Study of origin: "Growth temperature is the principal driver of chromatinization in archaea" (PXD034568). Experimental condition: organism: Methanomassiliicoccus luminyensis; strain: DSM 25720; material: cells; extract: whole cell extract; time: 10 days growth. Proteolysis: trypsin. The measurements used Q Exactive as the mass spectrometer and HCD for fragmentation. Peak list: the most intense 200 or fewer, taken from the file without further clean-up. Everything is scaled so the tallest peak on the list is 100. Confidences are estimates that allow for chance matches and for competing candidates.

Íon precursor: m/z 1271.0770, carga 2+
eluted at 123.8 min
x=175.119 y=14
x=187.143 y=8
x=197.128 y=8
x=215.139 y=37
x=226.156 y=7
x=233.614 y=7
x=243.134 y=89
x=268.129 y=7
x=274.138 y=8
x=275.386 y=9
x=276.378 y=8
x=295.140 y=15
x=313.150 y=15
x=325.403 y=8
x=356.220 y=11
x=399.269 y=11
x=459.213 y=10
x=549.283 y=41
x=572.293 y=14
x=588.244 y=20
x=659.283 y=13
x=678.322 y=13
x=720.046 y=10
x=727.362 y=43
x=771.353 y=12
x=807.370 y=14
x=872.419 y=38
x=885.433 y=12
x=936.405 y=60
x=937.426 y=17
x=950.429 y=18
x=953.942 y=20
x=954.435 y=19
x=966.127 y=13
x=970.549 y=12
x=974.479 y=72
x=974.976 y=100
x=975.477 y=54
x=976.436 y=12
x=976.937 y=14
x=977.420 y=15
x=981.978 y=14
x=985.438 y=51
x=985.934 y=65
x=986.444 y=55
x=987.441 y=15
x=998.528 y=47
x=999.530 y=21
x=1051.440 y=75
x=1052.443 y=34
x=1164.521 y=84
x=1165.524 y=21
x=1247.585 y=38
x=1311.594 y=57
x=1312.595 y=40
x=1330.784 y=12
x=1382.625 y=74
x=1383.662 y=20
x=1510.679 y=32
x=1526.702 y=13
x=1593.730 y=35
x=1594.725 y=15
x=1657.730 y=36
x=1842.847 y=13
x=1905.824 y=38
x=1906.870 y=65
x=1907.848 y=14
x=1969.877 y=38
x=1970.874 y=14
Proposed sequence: IEITDPSQM[+15.9949]QAFLDEEENM[+15.9949]LR (prob. 99%)
Monoisotopic mass: 2540.1411 Da
Error: -0.6 ppm
Intensity explained: 59%
Order not fixed by the main ion series: I1-E2, T4-D5, P6-Q8, N18-L20
Peaks accounted for: 175.12 -> y1, 215.14 -> a2, 243.13 -> b2, 295.14 -> int(PSQ-H2O), 313.15 -> int(PSQ), 356.22 -> b3, 549.28 -> y4, 572.29 -> b5, 588.24 -> int(PSQM[+15.9949]Q), 659.28 -> int(PSQM[+15.9949]QA), 678.32 -> y5, 807.37 -> y6, 936.41 -> y7, 976.44 -> y16-H2O 2+, 976.94 -> y16-H2O 2+ iso1, 985.44 -> y16 2+, 985.93 -> y16 2+ iso1, 986.44 -> y16 2+ iso2, 987.44 -> y8-CH4SO, 1051.44 -> y8, 1052.44 -> y8 iso1, 1164.52 -> y9, 1165.52 -> y9 iso1, 1247.59 -> y10-CH4SO, 1311.59 -> y10, 1312.60 -> y10 iso1, 1382.63 -> y11, 1510.68 -> y12, 1593.73 -> y13-CH4SO, 1594.73 -> y13-CH4SO iso1, 1657.73 -> y13, 1969.88 -> y16, 1970.87 -> y16 iso1